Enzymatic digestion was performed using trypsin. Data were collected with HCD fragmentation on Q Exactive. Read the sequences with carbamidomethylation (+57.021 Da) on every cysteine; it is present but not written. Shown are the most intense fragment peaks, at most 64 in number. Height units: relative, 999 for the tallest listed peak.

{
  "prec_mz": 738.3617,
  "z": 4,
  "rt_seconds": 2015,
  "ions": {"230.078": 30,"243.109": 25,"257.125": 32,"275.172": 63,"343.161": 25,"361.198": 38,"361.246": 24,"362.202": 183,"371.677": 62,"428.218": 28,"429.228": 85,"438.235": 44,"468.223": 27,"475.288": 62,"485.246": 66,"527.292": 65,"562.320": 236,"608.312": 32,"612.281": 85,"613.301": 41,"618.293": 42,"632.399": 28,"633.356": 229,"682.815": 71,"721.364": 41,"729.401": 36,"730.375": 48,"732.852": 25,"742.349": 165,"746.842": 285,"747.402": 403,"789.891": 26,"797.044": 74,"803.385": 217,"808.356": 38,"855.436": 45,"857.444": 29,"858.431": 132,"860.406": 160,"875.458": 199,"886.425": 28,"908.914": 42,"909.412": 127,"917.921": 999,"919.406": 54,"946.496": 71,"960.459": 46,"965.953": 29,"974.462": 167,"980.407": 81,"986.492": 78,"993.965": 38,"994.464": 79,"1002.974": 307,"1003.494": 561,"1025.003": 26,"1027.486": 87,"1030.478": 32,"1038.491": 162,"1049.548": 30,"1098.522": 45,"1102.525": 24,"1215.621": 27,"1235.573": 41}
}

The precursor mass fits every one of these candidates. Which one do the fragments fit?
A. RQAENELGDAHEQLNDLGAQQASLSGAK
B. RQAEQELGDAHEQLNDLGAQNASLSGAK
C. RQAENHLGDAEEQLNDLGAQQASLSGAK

B
The number of matched b and y ions is 7 for A, 31 for B and 7 for C.

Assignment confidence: confident
Interpreted peaks: 230.078 -> internal ND; 243.109 -> internal QN; 257.125 -> internal GAQ; 275.172 -> y3; 343.161 -> internal LND; 362.202 -> y4; 371.677 -> b6++; 428.218 -> b7++; 429.228 -> y9-H2O++; 438.235 -> y9++; 468.223 -> b4-NH3; 475.288 -> y5; 485.246 -> b4; 562.320 -> y6; 612.281 -> b16+++; 613.301 -> b5; 618.293 -> b11++; 633.356 -> y7; 682.815 -> b12++; 721.364 -> y15-NH3++; 730.375 -> y8-NH3; 742.349 -> b6; 746.842 -> b13++; 747.402 -> y8; 797.044 -> b22+++; 803.385 -> b14++; 855.436 -> b7; 857.444 -> y9-H2O; 858.431 -> y17++; 860.406 -> b15++; 875.458 -> y9; 908.914 -> b16-H2O++; 909.412 -> b16-NH3++; 917.921 -> b16++; 946.496 -> y10; 965.953 -> b17-NH3++; 974.462 -> b17++; 986.492 -> y11-NH3; 993.965 -> b18-H2O++; 994.464 -> b18-NH3++; 1002.974 -> b18++; 1027.486 -> b9; 1038.491 -> b19++; 1098.522 -> b10; 1102.525 -> b20++; 1235.573 -> b11